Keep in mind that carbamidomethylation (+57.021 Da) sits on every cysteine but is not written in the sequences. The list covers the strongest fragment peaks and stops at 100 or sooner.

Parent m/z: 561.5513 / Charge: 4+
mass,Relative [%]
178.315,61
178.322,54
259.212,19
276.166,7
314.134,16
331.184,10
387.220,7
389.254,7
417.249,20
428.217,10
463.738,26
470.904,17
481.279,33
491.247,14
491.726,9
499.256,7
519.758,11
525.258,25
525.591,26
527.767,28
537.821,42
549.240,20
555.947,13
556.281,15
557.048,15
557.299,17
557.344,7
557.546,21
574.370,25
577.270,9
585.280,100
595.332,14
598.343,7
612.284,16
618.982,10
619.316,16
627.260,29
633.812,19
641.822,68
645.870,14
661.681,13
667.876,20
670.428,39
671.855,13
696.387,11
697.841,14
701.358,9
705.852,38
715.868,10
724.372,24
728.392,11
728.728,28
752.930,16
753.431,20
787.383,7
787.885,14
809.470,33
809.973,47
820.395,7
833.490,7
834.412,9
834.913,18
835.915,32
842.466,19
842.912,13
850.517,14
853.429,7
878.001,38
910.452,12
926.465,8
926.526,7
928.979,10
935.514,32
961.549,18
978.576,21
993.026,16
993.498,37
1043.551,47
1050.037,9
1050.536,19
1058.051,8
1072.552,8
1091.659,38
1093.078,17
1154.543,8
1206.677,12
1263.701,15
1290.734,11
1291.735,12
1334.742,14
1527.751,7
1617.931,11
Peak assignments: 585.28 -> y11 2+, 641.82 -> y12 2+, 1043.55 -> c19 2+, 809.97 -> c15 2+ iso1, 537.82 -> b9 2+, 670.43 -> b6, 705.85 -> y13 2+, 878.00 -> c16 2+, 1091.66 -> c9, 993.50 -> z18 2+, 809.47 -> c15 2+, 481.28 -> b8 2+, 935.51 -> c17 2+, 835.92 -> z15 2+, 627.26 -> z5, 527.77 -> y10 2+, 463.74 -> y8 2+, 525.59 -> y14 3+ iso1, 574.37 -> c5, 525.26 -> y14 3+, 557.55 -> prec-NH3 4+ iso1, 978.58 -> c8, 753.43 -> c14 2+ iso1, 667.88 -> c12 2+, 417.25 -> b7 2+, 633.81 -> z12 2+, 1050.54 -> z19 2+ iso1, 259.21 -> c2, 834.91 -> y15-H2O 2+, 961.55 -> b8, 557.30 -> prec-NH3 4+, 470.90 -> y13 3+, 314.13 -> z5 2+, 993.03 -> c18 2+, 752.93 -> c14 2+, 619.32 -> y17 3+ iso1, 557.05 -> prec-H2O 4+, 1263.70 -> c11, 1334.74 -> c12, 595.33 -> b10 2+, 697.84 -> z13 2+, 850.52 -> c7, 491.25 -> z9 2+, 910.45 -> z8, 1206.68 -> c10, 696.39 -> c13 2+, 1617.93 -> c15, 519.76 -> z10 2+, 428.22 -> y12 3+, 618.98 -> y17 3+, 1050.04 -> z19 2+, 577.27 -> z11 2+, 1154.54 -> z11+H, 926.47 -> y8, 1058.05 -> y19 2+, 499.26 -> y9 2+, 853.43 -> z7, 787.38 -> y14 2+, 276.17 -> y2, 389.25 -> b3, 833.49 -> b7, 557.34 -> b5
Sequences that fit: {"KLFPALYQLDGAGLLHDDTR": "secure, 99%"}
PTMs: none
Calculated mass: 2242.1746 Da
Mass error: +0.7 ppm
Share of listed intensity explained: 74%
Cleavages seen: 18 of 19
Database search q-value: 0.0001
Neutral mass: 2242.176 Da
Order taken from the database: P4-A5

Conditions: Sample details: organism: Homo sapiens; method: Orbitrap Fusion Lumos, trypsin digest, EThcD. The proteins had been digested by trypsin. Fragmentation used: EThcD.